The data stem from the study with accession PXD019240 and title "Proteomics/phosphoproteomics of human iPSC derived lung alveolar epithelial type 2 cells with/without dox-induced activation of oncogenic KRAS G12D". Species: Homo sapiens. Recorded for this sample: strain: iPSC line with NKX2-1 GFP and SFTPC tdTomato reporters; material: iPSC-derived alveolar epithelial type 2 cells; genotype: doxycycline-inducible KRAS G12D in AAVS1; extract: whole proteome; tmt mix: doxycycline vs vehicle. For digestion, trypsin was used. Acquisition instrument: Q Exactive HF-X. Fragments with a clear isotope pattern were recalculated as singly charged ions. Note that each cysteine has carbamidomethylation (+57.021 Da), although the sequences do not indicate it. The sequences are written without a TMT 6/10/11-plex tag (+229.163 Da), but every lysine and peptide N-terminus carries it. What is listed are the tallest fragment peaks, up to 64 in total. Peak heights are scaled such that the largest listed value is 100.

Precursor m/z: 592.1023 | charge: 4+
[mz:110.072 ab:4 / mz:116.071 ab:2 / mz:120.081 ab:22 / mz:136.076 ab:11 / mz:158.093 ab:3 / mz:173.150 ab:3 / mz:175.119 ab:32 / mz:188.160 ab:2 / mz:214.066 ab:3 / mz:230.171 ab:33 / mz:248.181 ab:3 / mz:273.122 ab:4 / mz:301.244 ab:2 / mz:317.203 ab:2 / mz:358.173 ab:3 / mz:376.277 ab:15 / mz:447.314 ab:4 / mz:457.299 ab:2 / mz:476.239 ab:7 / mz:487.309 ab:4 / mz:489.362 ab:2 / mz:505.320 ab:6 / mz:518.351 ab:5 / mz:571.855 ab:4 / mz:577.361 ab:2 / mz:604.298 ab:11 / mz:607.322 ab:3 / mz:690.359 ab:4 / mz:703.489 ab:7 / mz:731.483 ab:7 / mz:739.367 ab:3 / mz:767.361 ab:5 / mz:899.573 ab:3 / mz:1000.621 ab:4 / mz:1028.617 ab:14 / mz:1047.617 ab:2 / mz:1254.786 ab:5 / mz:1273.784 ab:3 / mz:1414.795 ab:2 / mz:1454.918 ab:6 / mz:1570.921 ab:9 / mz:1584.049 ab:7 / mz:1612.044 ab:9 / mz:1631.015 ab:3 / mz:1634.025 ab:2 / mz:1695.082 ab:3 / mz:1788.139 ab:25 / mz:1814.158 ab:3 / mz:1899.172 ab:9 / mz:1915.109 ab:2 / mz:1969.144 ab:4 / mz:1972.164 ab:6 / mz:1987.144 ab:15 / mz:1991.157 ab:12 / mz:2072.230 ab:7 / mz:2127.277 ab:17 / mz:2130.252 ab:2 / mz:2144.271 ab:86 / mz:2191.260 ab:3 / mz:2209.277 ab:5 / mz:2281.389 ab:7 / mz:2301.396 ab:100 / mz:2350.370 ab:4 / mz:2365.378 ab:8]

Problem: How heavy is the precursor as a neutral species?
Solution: Applying (m/z − 1.00728) × 4 yields 2364.380 Da.

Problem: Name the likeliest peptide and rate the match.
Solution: {"SGKPAELLKM(ox)FGIDR": "very strong, 99%"}

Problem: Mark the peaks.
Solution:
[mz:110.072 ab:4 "n/a" / mz:116.071 ab:2 "n/a" / mz:120.081 ab:22 "imm. F" / mz:136.076 ab:11 "n/a" / mz:158.093 ab:3 "y1-NH3" / mz:173.150 ab:3 "n/a" / mz:175.119 ab:32 "y1" / mz:188.160 ab:2 "n/a" / mz:214.066 ab:3 "n/a" / mz:230.171 ab:33 "whole tag" / mz:248.181 ab:3 "n/a" / mz:273.122 ab:4 "y2-NH3" / mz:301.244 ab:2 "n/a" / mz:317.203 ab:2 "b1" / mz:358.173 ab:3 "n/a" / mz:376.277 ab:15 "n/a" / mz:447.314 ab:4 "n/a" / mz:457.299 ab:2 "n/a" / mz:476.239 ab:7 "n/a" / mz:487.309 ab:4 "n/a" / mz:489.362 ab:2 "n/a" / mz:505.320 ab:6 "n/a" / mz:518.351 ab:5 "n/a" / mz:571.855 ab:4 "n/a" / mz:577.361 ab:2 "n/a" / mz:604.298 ab:11 "n/a" / mz:607.322 ab:3 "y5" / mz:690.359 ab:4 "y6-CH4SO" / mz:703.489 ab:7 "a3" / mz:731.483 ab:7 "b3" / mz:739.367 ab:3 "n/a" / mz:767.361 ab:5 "n/a" / mz:899.573 ab:3 "b5" / mz:1000.621 ab:4 "a6" / mz:1028.617 ab:14 "b6" / mz:1047.617 ab:2 "y7-CH4SO" / mz:1254.786 ab:5 "b8" / mz:1273.784 ab:3 "y9-CH4SO" / mz:1414.795 ab:2 "n/a" / mz:1454.918 ab:6 "n/a" / mz:1570.921 ab:9 "y12-CH4SO" / mz:1584.049 ab:7 "a9" / mz:1612.044 ab:9 "b9" / mz:1631.015 ab:3 "n/a" / mz:1634.025 ab:2 "n/a" / mz:1695.082 ab:3 "b10-CH4SO" / mz:1788.139 ab:25 "n/a" / mz:1814.158 ab:3 "n/a" / mz:1899.172 ab:9 "b12-CH4SO" / mz:1915.109 ab:2 "n/a" / mz:1969.144 ab:4 "n/a" / mz:1972.164 ab:6 "n/a" / mz:1987.144 ab:15 "n/a" / mz:1991.157 ab:12 "n/a" / mz:2072.230 ab:7 "n/a" / mz:2127.277 ab:17 "b14-CH4SO" / mz:2130.252 ab:2 "n/a" / mz:2144.271 ab:86 "n/a" / mz:2191.260 ab:3 "n/a" / mz:2209.277 ab:5 "n/a" / mz:2281.389 ab:7 "n/a" / mz:2301.396 ab:100 "n/a" / mz:2350.370 ab:4 "n/a" / mz:2365.378 ab:8 "n/a"]

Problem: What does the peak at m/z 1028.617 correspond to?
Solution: The ion observed at m/z 1028.617 is b6. It represents the first 6 residues (SGKPAE), charge 1+.

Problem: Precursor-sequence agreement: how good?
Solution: The calculated m/z comes out at 592.1025, for an error of -0.3 ppm.

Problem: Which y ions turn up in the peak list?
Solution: y1 and y5.